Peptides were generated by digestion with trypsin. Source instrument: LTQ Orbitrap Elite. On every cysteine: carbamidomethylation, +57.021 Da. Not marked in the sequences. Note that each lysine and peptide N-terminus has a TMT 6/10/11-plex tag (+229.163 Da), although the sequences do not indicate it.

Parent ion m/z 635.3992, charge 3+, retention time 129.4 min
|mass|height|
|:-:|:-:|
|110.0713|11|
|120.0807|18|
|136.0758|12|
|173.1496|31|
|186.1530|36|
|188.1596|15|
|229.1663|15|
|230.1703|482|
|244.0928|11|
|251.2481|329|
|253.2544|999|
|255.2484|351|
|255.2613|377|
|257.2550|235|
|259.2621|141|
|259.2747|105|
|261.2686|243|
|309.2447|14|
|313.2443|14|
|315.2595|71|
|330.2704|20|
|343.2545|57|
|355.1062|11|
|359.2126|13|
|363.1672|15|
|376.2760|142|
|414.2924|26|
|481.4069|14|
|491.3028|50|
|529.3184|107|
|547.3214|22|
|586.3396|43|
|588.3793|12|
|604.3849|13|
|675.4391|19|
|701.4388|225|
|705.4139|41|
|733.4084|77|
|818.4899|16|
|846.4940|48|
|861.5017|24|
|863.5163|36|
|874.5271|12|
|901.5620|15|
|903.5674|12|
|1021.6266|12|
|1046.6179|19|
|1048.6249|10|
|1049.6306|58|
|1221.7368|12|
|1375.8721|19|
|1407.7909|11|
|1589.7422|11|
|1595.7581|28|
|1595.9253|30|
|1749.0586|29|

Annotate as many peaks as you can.
m/z 376.2760: y1
m/z 491.3028: y2
m/z 604.3849: y3
m/z 701.4388: y4
m/z 1375.8721: y8
m/z 343.2545: b1
m/z 414.2924: b2
m/z 529.3184: b3
m/z 586.3396: b4
m/z 733.4084: b5
m/z 846.4940: b6
m/z 315.2595: a1
m/z 705.4139: a5
m/z 120.0807: immonium F
m/z 230.1703: cleaved tag

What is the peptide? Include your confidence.
IADGFLKPIDK (prob. 99%)